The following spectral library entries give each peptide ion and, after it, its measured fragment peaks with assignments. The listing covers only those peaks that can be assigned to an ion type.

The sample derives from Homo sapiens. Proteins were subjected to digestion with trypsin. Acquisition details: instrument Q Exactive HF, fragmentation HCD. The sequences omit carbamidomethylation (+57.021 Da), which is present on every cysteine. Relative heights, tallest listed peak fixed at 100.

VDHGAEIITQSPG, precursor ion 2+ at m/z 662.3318
(101.07, 11) (imm. Q);(110.07, 12) (imm. H)
(173.09, 100) (y2);(260.12, 22) (y3)
(317.14, 5) (int TQS);(480.22, 6) (b5)
(609.26, 20) (b6);(722.35, 31) (b7)
(835.43, 20) (b8);(918.47, 7) (b9-H2O)
(936.48, 8) (b9);(1046.53, 7) (b10-H2O)
(1133.56, 8) (b11-H2O);(1151.58, 11) (b11)
Match confidence: 0.99

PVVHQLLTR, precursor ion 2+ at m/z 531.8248
(110.07, 44) (imm. H);(169.13, 93) (a2)
(175.12, 39) (y1);(197.13, 100) (b2)
(296.20, 17) (b3);(384.23, 48) (y6^2)
(433.76, 30) (y7^2);(483.30, 18) (y8^2)
(502.33, 24) (y4);(561.31, 8) (b5)
(630.39, 66) (y5);(767.45, 87) (y6)
(866.52, 69) (y7)
Match confidence: 0.99